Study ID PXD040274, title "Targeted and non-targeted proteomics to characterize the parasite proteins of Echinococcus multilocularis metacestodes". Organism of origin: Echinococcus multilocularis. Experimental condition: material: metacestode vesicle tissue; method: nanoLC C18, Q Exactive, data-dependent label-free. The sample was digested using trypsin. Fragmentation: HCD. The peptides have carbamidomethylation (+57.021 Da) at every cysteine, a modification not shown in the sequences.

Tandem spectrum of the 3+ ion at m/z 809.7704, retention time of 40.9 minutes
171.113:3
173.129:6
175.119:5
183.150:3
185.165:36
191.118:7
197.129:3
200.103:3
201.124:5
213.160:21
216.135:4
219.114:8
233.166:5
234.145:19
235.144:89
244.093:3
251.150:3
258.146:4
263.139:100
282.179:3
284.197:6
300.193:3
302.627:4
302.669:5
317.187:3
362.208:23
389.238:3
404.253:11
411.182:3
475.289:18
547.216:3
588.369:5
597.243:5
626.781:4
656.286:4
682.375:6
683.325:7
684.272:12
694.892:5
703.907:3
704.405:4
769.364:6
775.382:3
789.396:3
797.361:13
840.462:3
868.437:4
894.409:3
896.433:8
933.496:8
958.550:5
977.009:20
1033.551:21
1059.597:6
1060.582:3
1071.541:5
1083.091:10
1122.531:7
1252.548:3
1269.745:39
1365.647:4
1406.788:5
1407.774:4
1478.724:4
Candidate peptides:
  VYVLSGECLHPITGEALIAGISK, 99%
PTMs: only the fixed ones
Mass error: +0.6 ppm
Share of listed intensity explained: 74%
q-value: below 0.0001
From protein: Microtubule associated protein 1S (EmuJ_000346700, A0A068XZZ3)
Species: Echinococcus multilocularis
Stretches of unproven order: V1-Y2, G6-E7, C8-L9, P11-I12, G14-L17, G20-I21, S22-K23
Fragment assignments: y2 = 234.145; y4 = 404.253; y6 = 588.369; y10 = 958.550; y11 = 1059.597; y13 = 1269.745; y14 = 1406.788; y14^2 = 703.907; y16^2 = 840.462; y18^2 = 933.496; y20^2 = 1033.551; y21^2 = 1083.091; b2 = 263.139; b3 = 362.208; b4 = 475.289; b18^2 = 977.009; y2-H2O = 216.135; y14-H2O^2 = 694.892; a2 = 235.144; internal GI = 171.113; internal LS-CO = 173.129; internal VL-CO = 185.165; internal LS = 201.124; internal VL = 213.160; internal LH = 251.150; internal LSG = 258.146; internal VLS-H2O = 282.179; internal VLS = 300.193; internal CLH = 411.182; y14^2 isotope = 704.405